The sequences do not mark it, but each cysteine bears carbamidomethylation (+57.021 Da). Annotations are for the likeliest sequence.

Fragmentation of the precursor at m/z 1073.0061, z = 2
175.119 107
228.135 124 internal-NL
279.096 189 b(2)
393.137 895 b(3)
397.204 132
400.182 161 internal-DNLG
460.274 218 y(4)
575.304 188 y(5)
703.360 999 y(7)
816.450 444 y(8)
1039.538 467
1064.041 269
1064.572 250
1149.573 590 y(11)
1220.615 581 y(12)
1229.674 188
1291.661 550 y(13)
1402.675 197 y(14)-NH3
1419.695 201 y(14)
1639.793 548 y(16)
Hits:
1) YDNLGYQAAFDAIGADLEAK (prob. 99%)
Molecular formula: C96H141N23O33 | Precursor mass error: -4.0 ppm | Matched intensity: 81% | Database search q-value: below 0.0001 | From protein: Leucine--tRNA ligase (leuS, Q9HX33) | Residues: 397-416 | Neutral mass: 2143.998 Da | Residues whose order the peaks leave open: Y1-D2, G5-Y6, F10-A12, G14-A15, L17-K20

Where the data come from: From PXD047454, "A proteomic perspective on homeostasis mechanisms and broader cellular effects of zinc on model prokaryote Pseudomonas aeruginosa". The sample was obtained from Pseudomonas aeruginosa PAO1. Recorded for this sample: material: cells; medium: M9 minimal medium; time: 16 h (mid-log phase). For digestion, trypsin was used. Instrument used: Q Exactive.